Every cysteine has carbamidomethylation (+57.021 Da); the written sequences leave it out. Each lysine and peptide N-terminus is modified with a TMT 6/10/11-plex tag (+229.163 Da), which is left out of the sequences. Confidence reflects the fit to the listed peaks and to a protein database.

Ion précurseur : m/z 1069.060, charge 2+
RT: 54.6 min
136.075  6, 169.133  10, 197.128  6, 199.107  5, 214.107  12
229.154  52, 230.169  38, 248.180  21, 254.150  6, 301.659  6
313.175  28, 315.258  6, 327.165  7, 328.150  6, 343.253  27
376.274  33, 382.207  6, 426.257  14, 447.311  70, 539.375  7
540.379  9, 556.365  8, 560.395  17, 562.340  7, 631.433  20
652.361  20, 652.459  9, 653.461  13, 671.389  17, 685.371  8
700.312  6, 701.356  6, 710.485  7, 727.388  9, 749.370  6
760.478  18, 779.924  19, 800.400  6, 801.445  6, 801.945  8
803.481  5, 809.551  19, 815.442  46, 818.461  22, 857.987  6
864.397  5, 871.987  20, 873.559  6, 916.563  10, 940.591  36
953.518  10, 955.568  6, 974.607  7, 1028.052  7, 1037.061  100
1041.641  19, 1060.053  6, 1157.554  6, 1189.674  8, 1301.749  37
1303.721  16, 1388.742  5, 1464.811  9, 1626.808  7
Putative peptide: SM[Oxidation]LGDDIEDILQDAK [high, 90%]
Molecular formula: C85[13C]8H155N19[15N]2O33S
Intensity explained: 31%
Backbone bonds with an ion: 7 of 14
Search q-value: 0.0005
Order not fixed by the main ion series: S1-D5, I7-D9, L11-Q12
Fragment assignments: 376.274 y1+; 447.311 y2+; 562.340 y3+; 803.481 y5+; 916.563 y6+; 1388.742 y10+; 749.370 b5+; 864.397 b6+; 685.371 b5-CH4SO+; 800.400 b6-CH4SO+; 1157.554 b9-CH4SO+; 1626.808 b13-CH4SO+; 1037.061 p-CH4SO++; 1060.053 p-H2O++; 230.169 intact tag

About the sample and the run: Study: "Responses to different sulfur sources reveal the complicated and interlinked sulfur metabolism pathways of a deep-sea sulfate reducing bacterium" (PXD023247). Sample: Oceanidesulfovibrio marinus. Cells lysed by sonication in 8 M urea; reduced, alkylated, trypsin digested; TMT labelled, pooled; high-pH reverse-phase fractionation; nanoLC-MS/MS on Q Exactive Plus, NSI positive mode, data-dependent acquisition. The sample: run type: fraction series; strain: CS1; material: cells. Proteolysis: trypsin. The measurements used Q Exactive Plus as the mass spectrometer and HCD for fragmentation.